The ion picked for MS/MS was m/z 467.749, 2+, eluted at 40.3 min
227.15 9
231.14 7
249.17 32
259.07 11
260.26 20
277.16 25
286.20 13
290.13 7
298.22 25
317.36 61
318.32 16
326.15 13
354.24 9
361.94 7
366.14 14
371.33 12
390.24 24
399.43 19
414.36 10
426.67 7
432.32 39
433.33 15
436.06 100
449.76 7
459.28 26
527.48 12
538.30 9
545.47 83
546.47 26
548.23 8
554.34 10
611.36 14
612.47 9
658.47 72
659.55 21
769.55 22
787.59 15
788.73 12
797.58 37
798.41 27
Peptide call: M[+15.9949]EILDGIK (confident, 99%)
Modifications: oxidation on M1; Theoretical neutral mass: 933.4841 Da; Share of listed intensity explained: 52%; Observed mass: 933.483 Da; Stretches of unproven order: I7-K8
Peaks accounted for: a2 = 249.17, b2-H2O = 259.07, y2 = 260.26, b2 = 277.16, y3 = 317.36, b3 = 390.24, y4 = 432.32, y4 iso1 = 433.33, y5 = 545.47, y5 iso1 = 546.47, y6 = 658.47, y6 iso1 = 659.55, y7-H2O = 769.55, y7 = 787.59

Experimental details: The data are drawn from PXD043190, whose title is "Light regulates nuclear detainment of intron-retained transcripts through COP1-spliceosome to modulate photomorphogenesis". Sample origin: Arabidopsis thaliana. Conditions of this sample: genotype: DCS4 overexpression (Flag tag); treatment: immunoprecipitation bait DCS4 (Flag tag). Protease used: trypsin. Instrument used: Orbitrap Fusion. Fragmentation used: HCD. Fragment masses are of low resolution, good to about 0.5 m/z.